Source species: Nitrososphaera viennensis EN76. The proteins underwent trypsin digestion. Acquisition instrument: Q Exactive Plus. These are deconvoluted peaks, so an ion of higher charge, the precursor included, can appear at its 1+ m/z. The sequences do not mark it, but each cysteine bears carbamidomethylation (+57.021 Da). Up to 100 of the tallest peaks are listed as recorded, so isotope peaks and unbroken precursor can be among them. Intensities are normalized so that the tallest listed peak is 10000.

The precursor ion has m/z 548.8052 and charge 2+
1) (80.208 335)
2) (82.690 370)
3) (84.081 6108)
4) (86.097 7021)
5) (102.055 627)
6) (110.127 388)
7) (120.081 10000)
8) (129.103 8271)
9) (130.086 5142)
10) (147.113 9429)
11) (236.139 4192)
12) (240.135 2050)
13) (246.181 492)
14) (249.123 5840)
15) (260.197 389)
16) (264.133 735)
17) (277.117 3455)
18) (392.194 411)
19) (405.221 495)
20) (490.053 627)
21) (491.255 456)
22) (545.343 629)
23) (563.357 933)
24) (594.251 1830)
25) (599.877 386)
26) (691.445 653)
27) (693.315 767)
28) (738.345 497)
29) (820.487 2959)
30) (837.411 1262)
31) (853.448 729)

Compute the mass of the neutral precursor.
By the relation M = (m/z − 1.00728) × 2, M is 1095.596 Da.

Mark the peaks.
ion	m/z
immonium K-NH3	84.08
immonium L/I	86.10
immonium E	102.06
immonium F	120.08
y1-H2O	129.10
y1-NH3	130.09
y1	147.11
a2	249.12
y2	260.20
b2	277.12
y5	563.36
y6	691.45
b6	738.35
y7	820.49
b7	837.41

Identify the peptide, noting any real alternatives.
FEEKGFVIK, probability 0.99